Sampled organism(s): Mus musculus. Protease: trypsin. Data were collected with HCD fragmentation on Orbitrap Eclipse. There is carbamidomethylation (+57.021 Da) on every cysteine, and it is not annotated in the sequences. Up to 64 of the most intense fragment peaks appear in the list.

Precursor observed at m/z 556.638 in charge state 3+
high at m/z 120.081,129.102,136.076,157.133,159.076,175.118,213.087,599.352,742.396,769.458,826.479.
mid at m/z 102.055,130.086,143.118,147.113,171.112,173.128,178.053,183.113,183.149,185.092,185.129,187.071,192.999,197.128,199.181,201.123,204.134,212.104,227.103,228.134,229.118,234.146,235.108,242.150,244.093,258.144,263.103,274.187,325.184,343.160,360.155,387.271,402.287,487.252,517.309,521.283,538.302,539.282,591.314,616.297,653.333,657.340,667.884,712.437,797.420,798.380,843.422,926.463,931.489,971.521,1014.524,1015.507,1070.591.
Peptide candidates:
* ALGLNEVDYKFGLTK (fairly confident)
Mods: none | Molecular formula: C77H122N18O23 | Calculated mass: 1666.8930 Da | Matched intensity: 29% | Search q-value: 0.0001 | Taxon: Mus musculus | Stretches of unproven order: A1-L2, N5-E6, D8-T14
Fragment matches:
| m/z | ion |
|---|---|
| 102.055 | imm. E |
| 120.081 | imm. F |
| 129.102 | y1-18 |
| 130.086 | y1-17 |
| 136.076 | imm. Y |
| 147.113 | y1 |
| 157.133 | a2 |
| 185.129 | b2 |
| 201.123 | y4-17^2+ |
| 242.150 | b3 |
| 343.160 | internal-NEV |
| 591.314 | y10-18^2+ |
| 657.340 | y11^2+ |
| 742.396 | y13^2+ |
| 971.521 | y8 |
| 1070.591 | y9 |